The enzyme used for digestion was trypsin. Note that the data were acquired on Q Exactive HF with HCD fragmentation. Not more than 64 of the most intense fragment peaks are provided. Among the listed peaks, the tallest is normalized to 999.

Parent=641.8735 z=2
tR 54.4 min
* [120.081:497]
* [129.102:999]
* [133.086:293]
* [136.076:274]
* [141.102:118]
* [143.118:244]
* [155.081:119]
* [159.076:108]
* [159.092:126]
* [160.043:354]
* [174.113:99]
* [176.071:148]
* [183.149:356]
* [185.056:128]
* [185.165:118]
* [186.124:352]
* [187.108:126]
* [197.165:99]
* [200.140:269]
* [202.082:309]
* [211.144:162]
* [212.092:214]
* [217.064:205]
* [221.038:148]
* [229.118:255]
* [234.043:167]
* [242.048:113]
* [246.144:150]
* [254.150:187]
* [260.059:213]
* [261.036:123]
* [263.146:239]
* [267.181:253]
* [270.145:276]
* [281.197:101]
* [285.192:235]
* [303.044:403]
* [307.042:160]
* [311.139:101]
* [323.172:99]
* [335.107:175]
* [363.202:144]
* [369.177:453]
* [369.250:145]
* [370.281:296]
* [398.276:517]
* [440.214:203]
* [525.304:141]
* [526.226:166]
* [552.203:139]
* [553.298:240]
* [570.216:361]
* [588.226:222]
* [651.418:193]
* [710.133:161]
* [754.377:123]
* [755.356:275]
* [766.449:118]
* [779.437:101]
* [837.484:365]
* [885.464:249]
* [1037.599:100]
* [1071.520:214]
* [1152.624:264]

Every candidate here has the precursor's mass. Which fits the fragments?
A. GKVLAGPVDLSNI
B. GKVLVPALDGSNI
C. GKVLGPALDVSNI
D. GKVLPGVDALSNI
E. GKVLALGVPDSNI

D fits best. Matched b and y fragment ions: 7 for A, 6 for B, 6 for C, 9 for D and 6 for E.

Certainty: 99%
Marked peaks: 398.28 [b4], 837.48 [b9], 186.12 [b2], 370.28 [a4], 229.12 [y2-NH3], 267.18 [b3-H2O], 885.46 [y9], 285.19 [b3], 651.42 [b7], 246.14 [y2], 766.45 [b8], 1037.60 [b11]